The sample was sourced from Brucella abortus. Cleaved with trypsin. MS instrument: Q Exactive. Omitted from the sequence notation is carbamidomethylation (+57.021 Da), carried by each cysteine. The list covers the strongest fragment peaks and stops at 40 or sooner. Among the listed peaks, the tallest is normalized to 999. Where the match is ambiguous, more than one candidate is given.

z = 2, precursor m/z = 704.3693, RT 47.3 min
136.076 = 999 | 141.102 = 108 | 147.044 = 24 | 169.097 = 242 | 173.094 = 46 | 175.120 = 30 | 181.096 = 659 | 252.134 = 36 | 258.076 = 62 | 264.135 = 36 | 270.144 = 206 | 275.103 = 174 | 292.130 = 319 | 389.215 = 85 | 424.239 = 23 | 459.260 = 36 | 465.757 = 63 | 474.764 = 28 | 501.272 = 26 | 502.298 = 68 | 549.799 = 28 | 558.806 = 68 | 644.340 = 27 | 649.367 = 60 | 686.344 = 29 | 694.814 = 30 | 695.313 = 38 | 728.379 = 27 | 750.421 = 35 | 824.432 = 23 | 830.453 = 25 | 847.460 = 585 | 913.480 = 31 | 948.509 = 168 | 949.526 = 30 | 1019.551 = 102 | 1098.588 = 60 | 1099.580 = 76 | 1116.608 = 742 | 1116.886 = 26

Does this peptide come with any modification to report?
No modification to report.

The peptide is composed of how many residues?
13 residues long.

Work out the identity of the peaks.
* 389.22 = y4
* 502.30 = y5
* 649.37 = y6
* 750.42 = y7
* 847.46 = y8
* 424.24 = y8++
* 948.51 = y9
* 474.76 = y9++
* 1019.55 = y10
* 1116.61 = y11
* 558.81 = y11++
* 292.13 = b2
* 830.45 = y8-NH3
* 465.76 = y9-H2O++
* 501.27 = y10-H2O++
* 1098.59 = y11-H2O
* 1099.58 = y11-NH3
* 549.80 = y11-H2O++
* 275.10 = b2-NH3
* 264.14 = a2
* 141.10 = internal-PA-CO
* 169.10 = internal-PA
* 173.09 = internal-AT
* 252.13 = internal-PAT-H2O
* 270.14 = internal-PAT
* 459.26 = internal-PTFL
* 644.34 = internal-PTFLNA
* 136.08 = imm Y

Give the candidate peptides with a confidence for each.
YQPATPTFLNAGK (0.99)